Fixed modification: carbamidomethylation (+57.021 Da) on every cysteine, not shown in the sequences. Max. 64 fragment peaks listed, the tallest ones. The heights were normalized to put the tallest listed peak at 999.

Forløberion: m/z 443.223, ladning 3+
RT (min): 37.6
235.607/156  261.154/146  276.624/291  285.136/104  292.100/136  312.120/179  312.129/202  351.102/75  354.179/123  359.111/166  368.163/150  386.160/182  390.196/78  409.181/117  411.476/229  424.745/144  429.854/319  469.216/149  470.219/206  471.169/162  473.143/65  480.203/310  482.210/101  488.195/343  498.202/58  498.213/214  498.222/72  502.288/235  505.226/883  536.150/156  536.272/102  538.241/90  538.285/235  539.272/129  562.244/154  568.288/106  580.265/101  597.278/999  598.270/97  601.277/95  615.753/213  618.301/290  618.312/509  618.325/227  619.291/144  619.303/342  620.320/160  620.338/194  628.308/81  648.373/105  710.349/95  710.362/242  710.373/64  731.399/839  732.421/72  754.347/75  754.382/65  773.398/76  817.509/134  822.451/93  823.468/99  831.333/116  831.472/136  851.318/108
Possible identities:
#1 SHSWVLLDENK (99%)
Elemental formula: C59H90N16O19
Explained intensity: 41%
Bond coverage: 7 of 10
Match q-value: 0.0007
Organism: Candidatus Lokiarchaeum
Stretches of unproven order: S1-S3, N10-K11
Peak assignments: 261.154 = y2+, 390.196 = y3+, 505.226 = y4+, 618.312 = y5+, 731.399 = y6+, 312.129 = b3+, 498.213 = b4+, 597.278 = b5+, 710.362 = b6+, 488.195 = y4-NH3+, 601.277 = y5-NH3+, 480.203 = b4-H2O+, 470.219 = a4+

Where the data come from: Species of origin: Candidatus Lokiarchaeum ossiferum. Recorded for this sample: material: formaldehyde-crosslinked cell lysate; treatment: IgG beads (control); extract: immunoprecipitation, on-bead digest. Protein digestion was performed with trypsin. Instrument = timsTOF HT.